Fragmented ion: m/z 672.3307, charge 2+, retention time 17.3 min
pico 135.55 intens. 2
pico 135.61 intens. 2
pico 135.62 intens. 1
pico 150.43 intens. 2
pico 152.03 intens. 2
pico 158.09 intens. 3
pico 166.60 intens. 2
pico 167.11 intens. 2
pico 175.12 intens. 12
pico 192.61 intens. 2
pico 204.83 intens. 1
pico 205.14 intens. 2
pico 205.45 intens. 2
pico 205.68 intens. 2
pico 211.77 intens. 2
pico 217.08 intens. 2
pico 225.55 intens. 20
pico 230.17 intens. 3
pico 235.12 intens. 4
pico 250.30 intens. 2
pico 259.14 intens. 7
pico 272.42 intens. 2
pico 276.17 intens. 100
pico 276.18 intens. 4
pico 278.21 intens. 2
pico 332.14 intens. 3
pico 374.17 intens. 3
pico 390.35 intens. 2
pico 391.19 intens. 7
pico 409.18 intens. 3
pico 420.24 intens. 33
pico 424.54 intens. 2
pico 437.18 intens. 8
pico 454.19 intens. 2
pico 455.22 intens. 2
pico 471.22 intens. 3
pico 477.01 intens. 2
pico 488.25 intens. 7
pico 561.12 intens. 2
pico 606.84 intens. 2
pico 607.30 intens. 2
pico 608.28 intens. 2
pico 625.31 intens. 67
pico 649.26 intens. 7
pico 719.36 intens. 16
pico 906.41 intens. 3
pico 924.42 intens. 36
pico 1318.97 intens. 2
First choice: (tmtpro)-DPSDHPDTR
How sure: high
Other possibilities: none in contention
PTMs: a TMTpro tag on the N-terminus
Molecular formula: C49[13C]7H87N15[15N]2O21
Error: +2.3 ppm
Matched intensity: 82%
Cleavages seen: 6 of 8
Protein: UMP-CMP kinase 2, mitochondrial (Cmpk2, D3ZC63)
Protein's organism: Rattus norvegicus
Matched peaks: 158.09 = y1-NH3 | 175.12 = y1 | 217.08 = DT internal | 235.12 = HP internal | 259.14 = y2-NH3 | 276.17 = y2 | 374.17 = y3-NH3 | 391.19 = y3 | 420.24 = b1 | 437.18 = PSDH internal | 471.22 = y4-NH3 | 488.25 = y4 | 607.30 = y5-H2O | 608.28 = y5-NH3 | 625.31 = y5 | 649.26 = PSDHPD internal | 719.36 = b4 | 906.41 = y8-H2O | 924.42 = y8

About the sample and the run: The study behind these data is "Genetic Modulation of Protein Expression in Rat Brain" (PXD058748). Species sampled: Rattus norvegicus. Sample details: material: whole brain. Digestion enzyme: trypsin. Spectra from Orbitrap Fusion, fragmentation method HCD.